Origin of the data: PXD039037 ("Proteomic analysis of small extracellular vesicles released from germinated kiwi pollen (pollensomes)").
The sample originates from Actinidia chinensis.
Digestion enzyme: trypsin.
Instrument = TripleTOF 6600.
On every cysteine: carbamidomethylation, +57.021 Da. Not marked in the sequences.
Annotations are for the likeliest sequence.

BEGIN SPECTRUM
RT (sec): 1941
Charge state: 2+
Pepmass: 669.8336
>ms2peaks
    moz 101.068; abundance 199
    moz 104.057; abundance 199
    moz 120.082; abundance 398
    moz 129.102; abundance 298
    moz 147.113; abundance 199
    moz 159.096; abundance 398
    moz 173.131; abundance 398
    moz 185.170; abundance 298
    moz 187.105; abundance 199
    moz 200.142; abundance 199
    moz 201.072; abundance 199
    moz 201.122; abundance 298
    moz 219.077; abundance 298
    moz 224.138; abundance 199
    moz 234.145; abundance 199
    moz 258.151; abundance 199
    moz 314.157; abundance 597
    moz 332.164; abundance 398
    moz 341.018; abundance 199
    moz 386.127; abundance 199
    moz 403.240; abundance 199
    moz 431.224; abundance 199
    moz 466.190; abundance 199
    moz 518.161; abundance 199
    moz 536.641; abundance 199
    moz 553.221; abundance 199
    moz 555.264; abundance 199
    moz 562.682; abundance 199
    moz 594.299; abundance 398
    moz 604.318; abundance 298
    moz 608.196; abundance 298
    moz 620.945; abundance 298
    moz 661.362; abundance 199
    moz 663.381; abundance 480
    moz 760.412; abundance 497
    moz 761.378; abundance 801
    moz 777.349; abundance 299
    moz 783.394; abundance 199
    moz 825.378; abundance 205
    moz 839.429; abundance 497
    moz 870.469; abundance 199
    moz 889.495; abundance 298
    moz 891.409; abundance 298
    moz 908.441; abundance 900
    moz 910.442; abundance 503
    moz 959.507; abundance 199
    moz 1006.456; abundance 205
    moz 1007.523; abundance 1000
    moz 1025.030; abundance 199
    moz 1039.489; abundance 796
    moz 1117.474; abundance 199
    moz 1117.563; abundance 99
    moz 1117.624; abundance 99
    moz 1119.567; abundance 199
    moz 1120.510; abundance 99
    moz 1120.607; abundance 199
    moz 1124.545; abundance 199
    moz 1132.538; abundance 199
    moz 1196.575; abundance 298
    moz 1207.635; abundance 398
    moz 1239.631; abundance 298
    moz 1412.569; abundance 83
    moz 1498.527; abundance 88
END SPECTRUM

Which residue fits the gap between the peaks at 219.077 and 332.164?
A gap of 113.087 fits leucine or isoleucine (L/I), residue mass 113.084.

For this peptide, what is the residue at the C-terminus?
Lysine, K.

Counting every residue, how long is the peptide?
Number of residues: 12.

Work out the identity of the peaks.
y1 +K	147.113
y2 +S	234.145
y7	761.378
y8 +F	908.441
y9 +V	1007.523
y10 +L	1120.607
y11 +S	1207.635
y11 2+	604.318
b2 +MS	219.077
b3 +L	332.164
b4 +V	431.224
y1-H2O	129.102
y8-NH3	891.409
b2-H2O	201.072
b3-H2O	314.157
a4	403.240
immonium F	120.082

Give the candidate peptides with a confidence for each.
MSLVFNQDGLSK (confidence 90%)

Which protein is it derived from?
Inositol-tetrakisphosphate 1-kinase (CEY00_Acc28166, A0A2R6PMJ0), residues 157 to 168.